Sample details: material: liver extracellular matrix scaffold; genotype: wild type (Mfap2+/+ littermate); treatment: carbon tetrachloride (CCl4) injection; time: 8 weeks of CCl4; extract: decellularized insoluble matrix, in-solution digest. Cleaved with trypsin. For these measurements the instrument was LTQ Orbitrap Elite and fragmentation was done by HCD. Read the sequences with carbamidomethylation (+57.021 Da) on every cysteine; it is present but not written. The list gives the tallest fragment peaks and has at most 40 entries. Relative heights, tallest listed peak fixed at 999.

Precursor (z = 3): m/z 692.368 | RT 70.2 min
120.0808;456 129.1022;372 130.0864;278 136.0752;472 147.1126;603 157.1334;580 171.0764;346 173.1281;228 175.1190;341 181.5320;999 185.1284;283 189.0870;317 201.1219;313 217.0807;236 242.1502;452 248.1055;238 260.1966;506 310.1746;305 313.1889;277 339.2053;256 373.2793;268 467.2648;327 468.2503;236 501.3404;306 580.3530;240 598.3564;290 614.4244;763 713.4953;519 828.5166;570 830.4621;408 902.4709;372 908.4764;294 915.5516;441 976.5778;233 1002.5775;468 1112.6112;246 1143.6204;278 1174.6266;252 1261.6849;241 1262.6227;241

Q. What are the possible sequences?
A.
#1 ALQTALSESGDSSDVLQILK	near certain, 99%

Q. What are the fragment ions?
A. {"y1-H2O": 129.1022, "y1-NH3": 130.0864, "y1": 147.1126, "a2": 157.1334, "internal-LS-CO": 173.1281, "b2": 185.1284, "internal-SE-CO": 189.0870, "internal-LS": 201.1219, "internal-SE": 217.0807, "internal-LQ": 242.1502, "y2": 260.1966, "b3": 313.1889, "y3": 373.2793, "b5-H2O": 467.2648, "b5-NH3": 468.2503, "y4": 501.3404, "b6-H2O": 580.3530, "b6": 598.3564, "y5": 614.4244, "y6": 713.4953, "y7": 828.5166, "y8": 915.5516, "y9": 1002.5775, "y11": 1174.6266}